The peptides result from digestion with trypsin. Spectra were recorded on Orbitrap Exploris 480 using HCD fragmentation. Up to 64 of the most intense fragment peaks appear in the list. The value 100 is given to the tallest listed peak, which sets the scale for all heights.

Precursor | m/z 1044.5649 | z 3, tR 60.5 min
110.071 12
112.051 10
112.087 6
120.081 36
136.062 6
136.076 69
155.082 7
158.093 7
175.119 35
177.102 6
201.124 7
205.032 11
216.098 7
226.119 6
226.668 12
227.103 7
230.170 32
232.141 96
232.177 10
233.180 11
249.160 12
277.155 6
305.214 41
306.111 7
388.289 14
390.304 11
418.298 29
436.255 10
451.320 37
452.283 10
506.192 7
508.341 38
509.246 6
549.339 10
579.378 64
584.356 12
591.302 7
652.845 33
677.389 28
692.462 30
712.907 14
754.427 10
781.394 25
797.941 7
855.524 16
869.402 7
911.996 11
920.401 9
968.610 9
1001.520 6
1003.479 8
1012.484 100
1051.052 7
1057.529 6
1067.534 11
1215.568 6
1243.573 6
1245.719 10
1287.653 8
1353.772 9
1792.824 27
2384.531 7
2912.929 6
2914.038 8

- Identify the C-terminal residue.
  Lysine [K].

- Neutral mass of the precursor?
  Mass (neutral) 3130.673 Da, computed as (m/z − 1.00728) × 3.

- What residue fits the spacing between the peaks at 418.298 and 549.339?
  The residue mass of methionine (M) is 131.040, which matches the gap of 131.041.

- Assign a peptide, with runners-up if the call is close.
  [+304.2071]-IMK[+304.2071]GEADAM[+15.9949]SLDGGYLYIAGK[+304.2071]
Assignment confidence: confident

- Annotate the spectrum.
  136.076 (imm Y), 305.214 (whole tag), 306.111 (int. AM[+15.9949]S), 390.304 (a1), 418.298 (b1), 451.320 (y1), 508.341 (y2), 549.339 (b2), 579.378 (y3), 584.356 (b5++), 677.389 (b7++), 692.462 (y4), 712.907 (b8++), 855.524 (y5), 968.610 (y6), 1245.719 (y9), 1353.772 (b7)

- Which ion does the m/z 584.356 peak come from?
  That's b5++ at m/z 584.356, in other words the first 5 residues (IMKGE), charge 2+.

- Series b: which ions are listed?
  b1, b2, b5, b7 and b8.

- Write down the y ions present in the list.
  y1, y2, y3, y4, y5, y6 and y9.

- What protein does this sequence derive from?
  Serotransferrin (TF, Q29443, Bos taurus), residues 403 to 423.